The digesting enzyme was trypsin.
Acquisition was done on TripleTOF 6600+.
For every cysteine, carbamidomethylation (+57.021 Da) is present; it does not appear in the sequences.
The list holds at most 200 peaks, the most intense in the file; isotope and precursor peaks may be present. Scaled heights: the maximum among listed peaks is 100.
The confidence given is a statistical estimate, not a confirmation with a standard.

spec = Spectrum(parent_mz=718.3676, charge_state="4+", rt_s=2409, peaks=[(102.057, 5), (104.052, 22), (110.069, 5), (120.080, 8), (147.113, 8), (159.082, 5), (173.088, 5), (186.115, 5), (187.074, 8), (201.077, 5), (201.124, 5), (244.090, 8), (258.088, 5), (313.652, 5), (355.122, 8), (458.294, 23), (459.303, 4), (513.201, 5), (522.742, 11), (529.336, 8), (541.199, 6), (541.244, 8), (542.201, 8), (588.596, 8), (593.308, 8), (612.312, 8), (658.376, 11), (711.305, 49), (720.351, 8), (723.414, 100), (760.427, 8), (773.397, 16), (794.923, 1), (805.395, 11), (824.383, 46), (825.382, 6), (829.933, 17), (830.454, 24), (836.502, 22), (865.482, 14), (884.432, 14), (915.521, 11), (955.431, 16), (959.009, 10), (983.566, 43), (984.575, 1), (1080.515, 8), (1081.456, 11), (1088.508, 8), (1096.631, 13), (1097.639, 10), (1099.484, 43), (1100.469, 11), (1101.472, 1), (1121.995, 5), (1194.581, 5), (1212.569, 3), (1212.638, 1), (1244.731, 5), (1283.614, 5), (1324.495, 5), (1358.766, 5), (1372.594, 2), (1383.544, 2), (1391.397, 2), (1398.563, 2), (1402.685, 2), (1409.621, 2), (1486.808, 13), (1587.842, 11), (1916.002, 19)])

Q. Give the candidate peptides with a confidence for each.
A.
  HCGWLGLMSGLATGADFIFIPERPPK (confident, 99%)

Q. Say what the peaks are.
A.
- imm M, 104.052
- imm H, 110.069
- imm F, 120.080
- y1+, 147.113
- b3+, 355.122
- a4+, 513.201
- b4+, 541.199
- b10-H2O++, 541.244
- b6+, 711.305
- y6+, 723.414
- b7+, 824.383
- b7+ M+1, 825.382
- y7+, 836.502
- b8+, 955.431
- y8+, 983.566
- y8+ M+1, 984.575
- b10-H2O+, 1081.456
- b10+, 1099.484
- b11+, 1212.569
- b12+, 1283.614
- y11+, 1358.766
- y13+, 1486.808
- y14+, 1587.842
- y18+, 1916.002

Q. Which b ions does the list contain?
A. b3, b4, b6, b7, b8, b10, b11 and b12.

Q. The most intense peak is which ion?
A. Ion: y6+. m/z: 723.414. Corresponds to the last 6 residues (PERPPK), charge 1+.